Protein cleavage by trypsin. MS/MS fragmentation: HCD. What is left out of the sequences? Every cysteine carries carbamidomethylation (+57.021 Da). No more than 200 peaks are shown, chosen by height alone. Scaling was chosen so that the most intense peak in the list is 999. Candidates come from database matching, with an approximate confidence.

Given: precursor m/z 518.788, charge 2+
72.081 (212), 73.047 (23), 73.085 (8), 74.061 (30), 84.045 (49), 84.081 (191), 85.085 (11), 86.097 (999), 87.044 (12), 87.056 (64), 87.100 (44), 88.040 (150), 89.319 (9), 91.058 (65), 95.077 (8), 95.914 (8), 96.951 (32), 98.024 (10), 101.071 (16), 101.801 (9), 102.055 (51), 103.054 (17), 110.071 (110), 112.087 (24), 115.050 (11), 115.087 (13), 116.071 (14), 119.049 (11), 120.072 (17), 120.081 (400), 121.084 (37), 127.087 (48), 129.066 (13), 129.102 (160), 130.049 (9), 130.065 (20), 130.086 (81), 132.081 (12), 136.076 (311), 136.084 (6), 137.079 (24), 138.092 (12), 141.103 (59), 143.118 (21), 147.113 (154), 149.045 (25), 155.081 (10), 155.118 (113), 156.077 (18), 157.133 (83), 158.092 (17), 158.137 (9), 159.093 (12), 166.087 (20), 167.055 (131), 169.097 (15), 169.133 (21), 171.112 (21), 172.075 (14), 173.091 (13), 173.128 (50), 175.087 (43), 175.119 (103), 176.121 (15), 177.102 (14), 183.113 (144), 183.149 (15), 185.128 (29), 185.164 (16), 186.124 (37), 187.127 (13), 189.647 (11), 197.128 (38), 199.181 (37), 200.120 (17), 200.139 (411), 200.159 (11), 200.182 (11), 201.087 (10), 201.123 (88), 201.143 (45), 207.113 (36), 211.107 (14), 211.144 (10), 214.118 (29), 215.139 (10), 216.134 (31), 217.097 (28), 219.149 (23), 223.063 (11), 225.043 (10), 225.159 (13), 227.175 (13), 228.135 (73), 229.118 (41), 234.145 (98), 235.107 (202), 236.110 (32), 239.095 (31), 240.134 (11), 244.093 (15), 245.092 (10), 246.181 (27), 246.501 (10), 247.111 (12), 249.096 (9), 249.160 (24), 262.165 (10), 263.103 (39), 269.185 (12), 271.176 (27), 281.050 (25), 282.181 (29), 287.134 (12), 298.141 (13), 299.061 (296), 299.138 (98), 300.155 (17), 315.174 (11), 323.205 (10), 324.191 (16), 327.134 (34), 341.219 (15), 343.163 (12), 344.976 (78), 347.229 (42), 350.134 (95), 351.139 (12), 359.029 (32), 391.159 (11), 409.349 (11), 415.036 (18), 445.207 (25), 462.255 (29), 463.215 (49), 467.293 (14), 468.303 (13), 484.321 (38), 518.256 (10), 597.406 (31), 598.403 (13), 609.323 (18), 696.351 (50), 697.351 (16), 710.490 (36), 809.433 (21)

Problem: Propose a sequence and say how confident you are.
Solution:
* NLLSFDLSK, 0.99

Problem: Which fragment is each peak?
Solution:
147.113,y1+
234.145,y2+
347.229,y3+
462.255,y4+
609.323,y5+
696.351,y6+
809.433,y7+
228.135,b2+
341.219,b3+
129.102,y1-H2O+
130.086,y1-NH3+
216.134,y2-H2O+
211.107,b2-NH3+
323.205,b3-H2O+
324.191,b3-NH3+
87.056,a1+
200.139,a2+
350.134,internal-SFD
463.215,internal-LSFD
84.081,K-NH3 immonium
86.097,L/I immonium
88.040,D immonium
120.081,F immonium
85.085,K-NH3 immonium isotope
87.100,L/I immonium isotope
121.084,F immonium isotope
351.139,internal-SFD isotope
697.351,y6+ isotope

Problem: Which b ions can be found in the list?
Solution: b2 and b3.